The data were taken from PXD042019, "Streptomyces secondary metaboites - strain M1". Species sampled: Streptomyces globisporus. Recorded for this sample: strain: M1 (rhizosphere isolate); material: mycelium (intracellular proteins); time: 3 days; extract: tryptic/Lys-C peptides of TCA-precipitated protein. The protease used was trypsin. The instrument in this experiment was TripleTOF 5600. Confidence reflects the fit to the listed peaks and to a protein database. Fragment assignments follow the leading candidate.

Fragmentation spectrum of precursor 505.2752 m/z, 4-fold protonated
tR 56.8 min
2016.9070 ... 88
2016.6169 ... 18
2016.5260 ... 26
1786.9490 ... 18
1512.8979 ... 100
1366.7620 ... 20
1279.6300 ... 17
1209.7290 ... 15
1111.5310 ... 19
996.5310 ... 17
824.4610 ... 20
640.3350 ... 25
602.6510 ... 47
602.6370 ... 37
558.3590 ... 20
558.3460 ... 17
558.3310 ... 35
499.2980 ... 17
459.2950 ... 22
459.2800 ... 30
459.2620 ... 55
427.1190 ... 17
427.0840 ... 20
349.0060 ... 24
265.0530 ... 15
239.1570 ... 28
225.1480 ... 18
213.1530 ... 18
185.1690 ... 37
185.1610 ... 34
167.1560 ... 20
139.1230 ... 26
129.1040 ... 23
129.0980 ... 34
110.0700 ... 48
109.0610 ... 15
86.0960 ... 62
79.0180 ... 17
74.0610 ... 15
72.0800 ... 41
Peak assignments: 459.2620 [y5], 558.3310 [y6], 602.6370 [y16 3+], 640.3350 [y17 3+], 996.5310 [b8], 499.2980 [b4-NH3], 185.1610 [a2], 72.0800 [imm. V], 86.0960 [imm. L/I], 110.0700 [imm. H]
Suggested sequence: VLFREFGFTPEHVAAAAR
Certainty: 0.90
Other possibilities: none close
Mods: none
Elemental formula: C94H140N26O24
Theoretical neutral mass: 2017.0534 Da
Error: +9.1 ppm
Bond coverage: 5 of 17
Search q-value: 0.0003
Precursor neutral mass: 2017.072 Da
Residues the ladder does not order: F3-F8, T9-H12, A14-R18